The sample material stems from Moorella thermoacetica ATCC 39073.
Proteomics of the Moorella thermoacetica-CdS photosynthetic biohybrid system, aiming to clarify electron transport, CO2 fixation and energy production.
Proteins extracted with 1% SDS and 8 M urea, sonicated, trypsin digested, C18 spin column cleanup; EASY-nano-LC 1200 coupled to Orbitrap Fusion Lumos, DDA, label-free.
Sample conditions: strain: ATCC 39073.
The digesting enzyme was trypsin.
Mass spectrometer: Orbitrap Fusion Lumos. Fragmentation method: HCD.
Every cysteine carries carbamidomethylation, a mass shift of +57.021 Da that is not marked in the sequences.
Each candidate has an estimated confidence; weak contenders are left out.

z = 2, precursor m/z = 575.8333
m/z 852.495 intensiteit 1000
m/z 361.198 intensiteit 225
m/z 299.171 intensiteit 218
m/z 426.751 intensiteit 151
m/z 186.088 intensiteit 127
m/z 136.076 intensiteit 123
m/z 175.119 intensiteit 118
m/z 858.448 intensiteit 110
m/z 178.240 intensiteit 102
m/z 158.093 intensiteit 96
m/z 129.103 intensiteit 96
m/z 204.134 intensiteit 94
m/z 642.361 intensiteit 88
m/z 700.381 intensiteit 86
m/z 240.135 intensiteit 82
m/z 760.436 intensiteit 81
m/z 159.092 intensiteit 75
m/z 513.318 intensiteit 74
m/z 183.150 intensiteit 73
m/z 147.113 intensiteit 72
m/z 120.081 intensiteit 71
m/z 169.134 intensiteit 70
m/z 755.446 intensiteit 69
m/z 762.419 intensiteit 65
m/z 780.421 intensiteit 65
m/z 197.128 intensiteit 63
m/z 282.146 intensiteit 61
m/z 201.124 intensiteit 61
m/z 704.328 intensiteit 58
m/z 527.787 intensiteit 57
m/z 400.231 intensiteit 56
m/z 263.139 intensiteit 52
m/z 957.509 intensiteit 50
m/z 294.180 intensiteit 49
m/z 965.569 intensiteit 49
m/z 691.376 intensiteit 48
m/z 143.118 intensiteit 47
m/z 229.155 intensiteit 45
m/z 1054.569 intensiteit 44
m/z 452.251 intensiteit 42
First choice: NALPLELPQR, 0.99
Mods: none
Error: +1.3 ppm
Explained intensity: 49%
Source protein: Transcriptional regulator (Moth_0159, Q2RM42)
Organism: Moorella thermoacetica
Neutral mass: 1149.652 Da
Stretches of unproven order: N1-A2, P8-Q9
Labelled peaks: 158.093 a2+, 175.119 y1+, 186.088 b2+, 282.146 b3-NH3+, 299.171 b3+, 400.231 y3+, 426.751 y7++, 513.318 y4+, 642.361 y5+, 755.446 y6+, 852.495 y7+